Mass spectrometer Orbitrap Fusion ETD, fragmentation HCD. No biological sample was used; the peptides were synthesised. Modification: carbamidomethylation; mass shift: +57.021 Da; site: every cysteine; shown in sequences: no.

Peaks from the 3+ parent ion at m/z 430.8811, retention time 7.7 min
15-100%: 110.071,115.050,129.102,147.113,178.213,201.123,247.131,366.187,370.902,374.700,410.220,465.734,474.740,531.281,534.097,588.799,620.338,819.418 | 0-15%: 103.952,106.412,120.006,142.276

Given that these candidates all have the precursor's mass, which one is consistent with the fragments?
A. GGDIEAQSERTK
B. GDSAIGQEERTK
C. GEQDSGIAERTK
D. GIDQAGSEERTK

A (GGDIEAQSERTK). Totals of matched b and y ions: 9 for A, 1 for B, 1 for C and 1 for D.

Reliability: confident
Ion assignments:
- y8++, 474.740
- y9++, 531.281
- y7++, 410.220
- y10++, 588.799
- y5+, 620.338
- y1-H2O+, 129.102
- y8-H2O++, 465.734
- b2+, 115.050
- y7+, 819.418
- y6-NH3++, 366.187
- y1+, 147.113
- y6++, 374.700